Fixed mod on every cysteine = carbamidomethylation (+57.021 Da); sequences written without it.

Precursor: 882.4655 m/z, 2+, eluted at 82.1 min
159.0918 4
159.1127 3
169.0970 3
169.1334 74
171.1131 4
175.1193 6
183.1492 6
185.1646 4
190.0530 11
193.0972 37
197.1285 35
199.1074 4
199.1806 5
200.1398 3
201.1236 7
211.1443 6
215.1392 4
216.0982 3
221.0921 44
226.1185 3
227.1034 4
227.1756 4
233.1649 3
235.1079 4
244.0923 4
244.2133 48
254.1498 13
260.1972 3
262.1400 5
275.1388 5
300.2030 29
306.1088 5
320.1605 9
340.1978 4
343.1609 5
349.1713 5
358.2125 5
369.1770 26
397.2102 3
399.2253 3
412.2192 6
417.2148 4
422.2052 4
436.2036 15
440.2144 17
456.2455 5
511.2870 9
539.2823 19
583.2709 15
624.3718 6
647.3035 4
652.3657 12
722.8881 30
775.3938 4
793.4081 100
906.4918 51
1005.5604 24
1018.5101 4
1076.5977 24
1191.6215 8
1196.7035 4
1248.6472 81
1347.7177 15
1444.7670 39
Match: GYVPVGDAVLPLFSSDK [99%]
Modified residues: none
Theoretical neutral mass: 1762.9142 Da
Error: +1.3 ppm
Intensity explained: 77%
Cleavages seen: 13 of 16
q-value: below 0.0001
Species: Entamoeba histolytica
Order not fixed by the main ion series: G1-Y2, P11-L12, D16-K17
Fragment ions: [(169.1334, "int VP-CO"), (171.1131, "int AV"), (183.1492, "int LP-CO"), (193.0972, "a2"), (197.1285, "int VP"), (211.1443, "int LP"), (221.0921, "b2"), (235.1079, "int FS"), (244.0923, "int GDA"), (254.1498, "int PVG"), (262.1400, "y2"), (320.1605, "b3"), (343.1609, "int VGDA"), (349.1713, "y3"), (358.2125, "int PLF"), (369.1770, "int PVGD"), (399.2253, "int DAVL"), (417.2148, "b4"), (436.2036, "y4"), (440.2144, "int PVGDA"), (539.2823, "int PVGDAV"), (583.2709, "y5"), (647.3035, "int PLFSSD"), (722.8881, "y14 2+"), (775.3938, "y7-H2O"), (793.4081, "y7"), (906.4918, "y8"), (1005.5604, "y9"), (1076.5977, "y10"), (1191.6215, "y11"), (1248.6472, "y12"), (1347.7177, "y13"), (1444.7670, "y14")]

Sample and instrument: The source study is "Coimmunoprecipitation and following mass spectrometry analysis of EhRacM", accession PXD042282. Species sampled: Entamoeba histolytica HM-1:IMSS. Protease for the digest: trypsin. Measured on Orbitrap Fusion Lumos.